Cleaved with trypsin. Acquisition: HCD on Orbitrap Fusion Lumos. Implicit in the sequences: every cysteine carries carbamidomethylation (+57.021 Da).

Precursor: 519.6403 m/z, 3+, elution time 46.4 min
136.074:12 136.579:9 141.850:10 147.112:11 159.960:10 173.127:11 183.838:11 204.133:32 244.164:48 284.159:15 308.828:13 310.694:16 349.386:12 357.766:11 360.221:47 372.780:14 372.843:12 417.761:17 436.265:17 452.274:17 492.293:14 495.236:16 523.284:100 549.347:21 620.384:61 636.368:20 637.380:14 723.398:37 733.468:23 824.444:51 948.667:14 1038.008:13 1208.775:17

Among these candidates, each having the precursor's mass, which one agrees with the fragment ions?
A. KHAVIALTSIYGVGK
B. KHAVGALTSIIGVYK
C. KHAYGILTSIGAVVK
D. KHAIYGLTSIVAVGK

The answer is KHAVIALTSIYGVGK, option A. Compare the matched b and y ions: 13 for A, 2 for B, 2 for C and 2 for D.

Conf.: 99%
What each peak is: 136.07 -> Y immonium, 147.11 -> y1, 204.13 -> y2, 310.69 -> b6 2+, 360.22 -> y4, 417.76 -> b8 2+, 436.27 -> b4, 452.27 -> b9-H2O 2+, 523.28 -> y5, 549.35 -> b5, 620.38 -> b6, 636.37 -> y6, 637.38 -> y13-H2O 2+, 723.40 -> y7, 733.47 -> b7, 824.44 -> y8